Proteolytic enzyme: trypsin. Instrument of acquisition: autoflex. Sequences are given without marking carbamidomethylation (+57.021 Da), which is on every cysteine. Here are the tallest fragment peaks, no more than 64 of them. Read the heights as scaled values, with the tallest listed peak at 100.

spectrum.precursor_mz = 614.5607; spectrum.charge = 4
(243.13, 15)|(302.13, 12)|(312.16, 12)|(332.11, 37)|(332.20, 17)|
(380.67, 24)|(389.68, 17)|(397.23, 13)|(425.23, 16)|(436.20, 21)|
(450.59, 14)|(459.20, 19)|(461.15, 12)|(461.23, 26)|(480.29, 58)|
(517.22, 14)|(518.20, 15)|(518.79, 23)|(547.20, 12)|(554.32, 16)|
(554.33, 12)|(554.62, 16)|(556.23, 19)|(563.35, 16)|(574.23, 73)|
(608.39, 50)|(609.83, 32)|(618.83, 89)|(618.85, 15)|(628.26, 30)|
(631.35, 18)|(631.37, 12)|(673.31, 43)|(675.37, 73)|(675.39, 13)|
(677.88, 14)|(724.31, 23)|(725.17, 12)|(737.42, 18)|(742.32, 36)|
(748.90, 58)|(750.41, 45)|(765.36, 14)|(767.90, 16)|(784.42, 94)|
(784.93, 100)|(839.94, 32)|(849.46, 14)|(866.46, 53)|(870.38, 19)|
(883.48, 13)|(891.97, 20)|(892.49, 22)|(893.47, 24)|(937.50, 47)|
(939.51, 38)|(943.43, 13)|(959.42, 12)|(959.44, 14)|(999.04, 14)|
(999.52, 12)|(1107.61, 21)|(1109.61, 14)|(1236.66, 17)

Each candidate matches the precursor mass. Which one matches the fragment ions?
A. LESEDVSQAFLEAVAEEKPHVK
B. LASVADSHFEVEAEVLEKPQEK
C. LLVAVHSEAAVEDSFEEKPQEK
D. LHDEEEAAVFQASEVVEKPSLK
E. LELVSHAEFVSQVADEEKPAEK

The answer is A. Compare the matched b and y ions: 21 for A, 0 for B, 0 for C, 0 for D and 2 for E.

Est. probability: 0.99
Peaks accounted for:
- 243.13: b2
- 302.13: int(DVS)
- 312.16: b3-H2O
- 332.11: int(SED)
- 332.20: int(AFL)
- 425.23: y7-NH3++
- 450.59: y12+++
- 459.20: b4
- 461.15: int(ESED)
- 461.23: int(AFLE)
- 480.29: y4
- 518.79: y9++
- 554.32: y10++
- 556.23: b5-H2O
- 574.23: b5
- 608.39: y5
- 609.83: y11-H2O++
- 618.83: y11++
- 673.31: b6
- 675.37: y12++
- 737.42: y6
- 742.32: b7-H2O
- 748.90: y13++
- 784.42: y14++
- 784.93: y14++ M+1
- 839.94: y15-NH3++
- 849.46: y7-NH3
- 866.46: y7
- 870.38: b8-H2O
- 883.48: y16-NH3++
- 891.97: y16++
- 937.50: y8
- 959.42: b9
- 999.04: y18++
- 1107.61: y10
- 1236.66: y11